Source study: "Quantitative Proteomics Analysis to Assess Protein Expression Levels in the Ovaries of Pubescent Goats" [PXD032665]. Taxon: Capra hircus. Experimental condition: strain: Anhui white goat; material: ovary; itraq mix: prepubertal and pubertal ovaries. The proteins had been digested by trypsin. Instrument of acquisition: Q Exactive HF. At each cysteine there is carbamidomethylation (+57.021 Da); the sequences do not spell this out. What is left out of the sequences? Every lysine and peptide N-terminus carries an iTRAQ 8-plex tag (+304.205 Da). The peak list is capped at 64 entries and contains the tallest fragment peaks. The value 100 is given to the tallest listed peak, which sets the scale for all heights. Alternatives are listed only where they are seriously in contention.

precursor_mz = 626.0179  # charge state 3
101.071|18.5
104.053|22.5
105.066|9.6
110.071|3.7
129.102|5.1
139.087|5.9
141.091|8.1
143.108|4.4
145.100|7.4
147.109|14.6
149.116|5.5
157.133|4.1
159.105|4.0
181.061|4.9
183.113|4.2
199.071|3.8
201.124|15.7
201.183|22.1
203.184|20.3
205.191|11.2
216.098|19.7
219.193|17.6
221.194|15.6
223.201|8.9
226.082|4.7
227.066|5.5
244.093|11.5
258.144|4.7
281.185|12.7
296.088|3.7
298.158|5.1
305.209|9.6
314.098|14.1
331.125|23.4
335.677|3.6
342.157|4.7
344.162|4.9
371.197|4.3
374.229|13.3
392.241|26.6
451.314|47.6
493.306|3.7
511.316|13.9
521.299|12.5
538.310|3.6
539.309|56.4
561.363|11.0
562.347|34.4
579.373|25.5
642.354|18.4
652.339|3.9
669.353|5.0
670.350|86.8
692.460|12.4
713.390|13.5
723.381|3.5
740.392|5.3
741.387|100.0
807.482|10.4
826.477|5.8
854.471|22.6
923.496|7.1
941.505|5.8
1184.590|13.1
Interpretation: SFMALSQDIQK (almost certain)
Elemental formula: C69[13C]14H138N20[15N]2O24S
Bond coverage: 10 of 10
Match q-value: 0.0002
Measured neutral mass: 1875.032 Da
Peaks accounted for: y(1) 451.31, y(2) 579.37, y(3) 692.46, y(4) 807.48, b(1) 392.24, b(2) 539.31, b(3) 670.35, b(4) 741.39, b(5) 854.47, b(6) 941.51, b(8) 1184.59, y(2)-H2O 561.36, y(2)-NH3 562.35, b(2)-H2O 521.30, b(3)-H2O 652.34, b(4)-H2O 723.38, b(6)-H2O 923.50, a(2) 511.32, a(3) 642.35, a(4) 713.39, a(5) 826.48, int. LS-H2O 183.11, int. LS 201.12, int. SQ 216.10, int. QD 244.09, int. SQD 331.13, imm(Q) 101.07, imm(M) 104.05, whole tag 305.21